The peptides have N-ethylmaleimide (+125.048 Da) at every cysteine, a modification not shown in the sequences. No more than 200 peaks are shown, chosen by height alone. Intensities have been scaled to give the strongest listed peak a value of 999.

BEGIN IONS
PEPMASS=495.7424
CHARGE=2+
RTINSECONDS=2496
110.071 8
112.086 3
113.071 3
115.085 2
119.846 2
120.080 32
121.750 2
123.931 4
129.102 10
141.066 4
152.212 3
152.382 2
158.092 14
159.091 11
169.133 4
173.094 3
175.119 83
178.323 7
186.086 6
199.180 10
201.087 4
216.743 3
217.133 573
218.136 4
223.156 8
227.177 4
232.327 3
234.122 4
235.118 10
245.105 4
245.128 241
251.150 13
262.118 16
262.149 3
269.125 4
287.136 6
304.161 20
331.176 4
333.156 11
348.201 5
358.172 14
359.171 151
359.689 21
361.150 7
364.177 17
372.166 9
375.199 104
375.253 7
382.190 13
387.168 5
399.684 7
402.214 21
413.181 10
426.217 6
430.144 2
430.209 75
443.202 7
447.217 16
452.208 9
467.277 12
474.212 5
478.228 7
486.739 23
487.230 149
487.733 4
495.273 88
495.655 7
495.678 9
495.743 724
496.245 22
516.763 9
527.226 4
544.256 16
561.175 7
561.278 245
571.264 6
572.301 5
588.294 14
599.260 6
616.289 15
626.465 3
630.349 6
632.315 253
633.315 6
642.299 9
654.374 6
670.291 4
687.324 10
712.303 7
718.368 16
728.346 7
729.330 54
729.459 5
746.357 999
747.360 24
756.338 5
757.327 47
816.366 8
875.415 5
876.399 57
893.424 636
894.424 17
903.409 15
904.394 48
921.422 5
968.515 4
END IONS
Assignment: PFNAWAER, 99%
PTMs: none
Formula: C46H63N13O12
Theoretical neutral mass: 989.4719 Da
Precursor mass error: -1.7 ppm
Backbone bonds with an ion: 7 of 7
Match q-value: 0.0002
Precursor neutral mass: 989.470 Da
Order not fixed by the main ion series: none
Matched peaks: 175.12 [y1], 304.16 [y2], 375.20 [y3], 561.28 [y4], 632.32 [y5], 746.36 [y6], 893.42 [y7], 447.22 [y7++], 245.13 [b2], 359.17 [b3], 430.21 [b4], 616.29 [b5], 687.32 [b6], 816.37 [b7], 158.09 [y1-NH3], 287.14 [y2-NH3], 358.17 [y3-NH3], 544.26 [y4-NH3], 728.35 [y6-H2O], 729.33 [y6-NH3], 875.42 [y7-H2O], 876.40 [y7-NH3], 413.18 [b4-NH3], 599.26 [b5-NH3], 217.13 [a2], 331.18 [a3], 402.21 [a4], 588.29 [a5], 486.74 [p-H2O++], 487.23 [p-NH3++], 495.74 [p++], 186.09 [internal NA], 201.09 [internal AE], 234.12 [internal FN-CO], 262.12 [internal FN], 333.16 [internal FNA], 372.17 [internal NAW], 387.17 [internal WAE], 443.20 [internal NAWA], 112.09 [immonium R-NH3], 120.08 [immonium F], 159.09 [immonium W], 218.14 [a2 isotope], 487.73 [p-NH3++ isotope], 496.25 [p++ isotope], 633.32 [y5 isotope], 747.36 [y6 isotope], 894.42 [y7 isotope]

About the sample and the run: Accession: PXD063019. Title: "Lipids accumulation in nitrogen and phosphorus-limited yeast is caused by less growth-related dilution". The study's record names Yarrowia lipolytica and Rhodotorula toruloides. Sample conditions: strain: IFO0880; material: cells; method: label-free data-dependent acquisition, Orbitrap Fusion Lumos. Cleavage enzyme: trypsin. Acquired with HCD fragmentation.